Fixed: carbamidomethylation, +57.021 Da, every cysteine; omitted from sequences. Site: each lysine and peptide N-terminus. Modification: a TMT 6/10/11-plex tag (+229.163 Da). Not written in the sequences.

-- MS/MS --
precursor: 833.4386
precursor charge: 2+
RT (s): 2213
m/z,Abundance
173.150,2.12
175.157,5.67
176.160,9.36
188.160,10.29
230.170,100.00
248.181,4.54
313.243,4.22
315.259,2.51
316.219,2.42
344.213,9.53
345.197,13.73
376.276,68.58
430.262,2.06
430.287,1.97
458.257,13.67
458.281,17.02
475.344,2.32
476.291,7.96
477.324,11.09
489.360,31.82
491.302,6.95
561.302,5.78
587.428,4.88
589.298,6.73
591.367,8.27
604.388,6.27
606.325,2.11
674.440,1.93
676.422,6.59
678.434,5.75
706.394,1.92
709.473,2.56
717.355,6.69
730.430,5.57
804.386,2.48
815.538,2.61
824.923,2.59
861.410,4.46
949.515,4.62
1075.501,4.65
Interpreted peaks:
376.28  y1
477.32  y2
591.37  y3
706.39  y4
949.52  y7
344.21  b1
458.26  b2
589.30  b3
717.36  b4
804.39  b5
861.41  b6
1075.50  b8
316.22  a1
430.26  a2
561.30  a3
824.92  parent-NH3²⁺
230.17  whole tag
Likeliest peptide: NNMQSGVN[Deamidated]NTK (prob. 0.99)
Modifications: deamidation on N8; Share of listed intensity explained: 62%; Source protein: NADH dehydrogenase [ubiquinone] iron-sulfur protein 4, mitochondrial (Ndufs4, Q9CXZ1); Organism: Mus musculus

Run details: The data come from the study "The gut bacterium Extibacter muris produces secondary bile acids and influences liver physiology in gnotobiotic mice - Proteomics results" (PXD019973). Source species: Mus musculus. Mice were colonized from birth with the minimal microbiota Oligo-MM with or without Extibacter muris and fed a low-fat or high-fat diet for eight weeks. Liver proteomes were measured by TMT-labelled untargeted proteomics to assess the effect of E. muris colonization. Sample conditions: material: liver. Digest: trypsin. Instrument used: Q Exactive HF.